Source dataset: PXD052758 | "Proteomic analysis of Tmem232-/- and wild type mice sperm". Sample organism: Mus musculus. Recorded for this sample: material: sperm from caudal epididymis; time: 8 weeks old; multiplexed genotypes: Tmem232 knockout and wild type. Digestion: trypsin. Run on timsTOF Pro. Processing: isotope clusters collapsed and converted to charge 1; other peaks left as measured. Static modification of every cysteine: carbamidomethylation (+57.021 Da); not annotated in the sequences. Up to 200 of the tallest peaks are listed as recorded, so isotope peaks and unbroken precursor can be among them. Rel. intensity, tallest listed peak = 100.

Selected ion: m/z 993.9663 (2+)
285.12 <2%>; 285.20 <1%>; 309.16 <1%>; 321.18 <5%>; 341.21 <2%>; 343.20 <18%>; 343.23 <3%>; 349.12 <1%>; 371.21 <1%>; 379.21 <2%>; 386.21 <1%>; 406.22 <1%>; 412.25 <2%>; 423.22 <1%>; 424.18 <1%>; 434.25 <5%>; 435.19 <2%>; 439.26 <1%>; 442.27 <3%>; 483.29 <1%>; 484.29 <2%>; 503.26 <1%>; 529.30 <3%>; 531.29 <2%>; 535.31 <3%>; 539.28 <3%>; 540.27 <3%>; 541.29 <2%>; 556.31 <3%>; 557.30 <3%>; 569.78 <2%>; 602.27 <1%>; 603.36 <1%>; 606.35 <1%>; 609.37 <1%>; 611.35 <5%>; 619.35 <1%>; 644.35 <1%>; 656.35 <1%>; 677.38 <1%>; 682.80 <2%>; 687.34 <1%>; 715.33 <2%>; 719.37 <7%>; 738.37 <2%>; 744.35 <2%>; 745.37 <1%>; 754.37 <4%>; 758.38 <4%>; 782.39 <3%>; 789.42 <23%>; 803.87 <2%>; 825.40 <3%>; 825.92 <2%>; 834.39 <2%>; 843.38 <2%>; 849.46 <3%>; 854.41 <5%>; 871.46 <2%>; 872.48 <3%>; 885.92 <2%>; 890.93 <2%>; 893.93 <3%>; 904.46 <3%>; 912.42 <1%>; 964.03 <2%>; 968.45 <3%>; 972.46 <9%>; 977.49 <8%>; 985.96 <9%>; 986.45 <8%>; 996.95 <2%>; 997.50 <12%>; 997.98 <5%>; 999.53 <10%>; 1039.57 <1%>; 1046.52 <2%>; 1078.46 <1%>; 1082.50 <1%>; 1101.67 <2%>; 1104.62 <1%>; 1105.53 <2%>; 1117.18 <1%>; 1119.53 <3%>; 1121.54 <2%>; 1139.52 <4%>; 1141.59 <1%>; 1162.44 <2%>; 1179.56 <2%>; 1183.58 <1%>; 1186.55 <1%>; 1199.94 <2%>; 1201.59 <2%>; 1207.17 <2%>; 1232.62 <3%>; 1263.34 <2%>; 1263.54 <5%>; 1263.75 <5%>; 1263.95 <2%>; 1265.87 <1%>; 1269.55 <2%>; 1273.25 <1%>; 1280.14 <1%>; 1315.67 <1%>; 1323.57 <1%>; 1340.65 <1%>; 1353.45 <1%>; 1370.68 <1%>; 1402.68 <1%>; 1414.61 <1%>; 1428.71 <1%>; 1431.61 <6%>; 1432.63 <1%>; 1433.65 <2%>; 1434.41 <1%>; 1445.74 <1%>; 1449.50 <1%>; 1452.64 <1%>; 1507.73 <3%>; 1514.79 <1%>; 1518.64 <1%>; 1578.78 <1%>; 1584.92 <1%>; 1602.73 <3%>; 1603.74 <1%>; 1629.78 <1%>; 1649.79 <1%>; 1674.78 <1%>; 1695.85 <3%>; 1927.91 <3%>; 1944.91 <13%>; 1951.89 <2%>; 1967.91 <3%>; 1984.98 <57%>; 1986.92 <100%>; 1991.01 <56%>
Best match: AELAK(carb)YMCENQATISSK, tentative, 40% or anything else, tentative, 60%
Observed mass: 1985.918 Da
What each peak is: 321.18 y3; 434.25 y4; 535.31 y5; 606.35 y6; 977.49 y9; 1431.61 y12; 1602.73 y13; 893.93 y15^2; 556.31 b5; 719.37 b6; 1452.64 b12; 1414.61 y12-NH3; 539.28 b5-NH3; 1986.92 prec; 1603.74 y13 M+1